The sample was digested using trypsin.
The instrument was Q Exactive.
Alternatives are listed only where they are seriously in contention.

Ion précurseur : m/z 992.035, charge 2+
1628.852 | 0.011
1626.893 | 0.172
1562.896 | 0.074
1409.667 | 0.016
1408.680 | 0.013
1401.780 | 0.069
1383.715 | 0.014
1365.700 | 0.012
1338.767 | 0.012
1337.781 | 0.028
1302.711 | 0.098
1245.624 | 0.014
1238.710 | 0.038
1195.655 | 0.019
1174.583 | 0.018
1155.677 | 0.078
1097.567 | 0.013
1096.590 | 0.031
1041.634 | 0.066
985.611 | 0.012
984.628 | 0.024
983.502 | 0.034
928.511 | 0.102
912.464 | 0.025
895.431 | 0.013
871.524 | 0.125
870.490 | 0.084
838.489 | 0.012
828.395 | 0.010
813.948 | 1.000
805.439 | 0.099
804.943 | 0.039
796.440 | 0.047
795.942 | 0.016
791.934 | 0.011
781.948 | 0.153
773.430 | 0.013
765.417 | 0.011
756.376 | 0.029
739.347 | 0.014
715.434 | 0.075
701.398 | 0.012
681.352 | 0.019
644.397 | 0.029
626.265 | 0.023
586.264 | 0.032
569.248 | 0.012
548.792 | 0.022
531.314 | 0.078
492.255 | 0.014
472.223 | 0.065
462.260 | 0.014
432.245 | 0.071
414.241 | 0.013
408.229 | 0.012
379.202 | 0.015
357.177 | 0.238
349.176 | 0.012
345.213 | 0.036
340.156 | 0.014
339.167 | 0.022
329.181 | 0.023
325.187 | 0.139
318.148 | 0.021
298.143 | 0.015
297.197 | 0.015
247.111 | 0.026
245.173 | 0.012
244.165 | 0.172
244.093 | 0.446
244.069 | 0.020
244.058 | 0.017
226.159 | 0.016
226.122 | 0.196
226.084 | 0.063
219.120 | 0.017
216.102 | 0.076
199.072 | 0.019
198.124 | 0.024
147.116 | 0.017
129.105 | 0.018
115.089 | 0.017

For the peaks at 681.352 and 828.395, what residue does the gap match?
The gap equals 147.043 and corresponds to methionine (M) with oxidation, which has a residue mass of 147.035.

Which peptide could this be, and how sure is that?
{"NEIPQVM(+15.99)NGLGVAIVSTPK": "almost certain, 99%"}

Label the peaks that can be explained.
244.165 is y2 | 345.213 is y3 | 432.245 is y4 | 531.314 is y5 | 644.397 is y6 | 715.434 is y7 | 871.524 is y9 | 1041.634 is y11 | 1155.677 is y12 | 1302.711 is y13 | 1401.780 is y14 | 701.398 is y14 2+ | 765.417 is y15 2+ | 1626.893 is y16 | 813.948 is y16 2+ | 870.490 is y17 2+ | 244.093 is b2 | 357.177 is b3 | 681.352 is b6 | 828.395 is b7 | 1238.710 is y13-CH4SO | 1337.781 is y14-CH4SO | 1562.896 is y16-CH4SO | 781.948 is y16-CH4SO 2+ | 804.943 is y16-H2O 2+ | 805.439 is y16-NH3 2+ | 838.489 is y17-CH4SO 2+ | 226.084 is b2-H2O | 339.167 is b3-H2O | 329.181 is a3 | 247.111 is int(VM(+15.99)) | 325.187 is int(PQV) | 472.223 is int(PQVM(+15.99)) | 586.264 is int(PQVM(+15.99)N)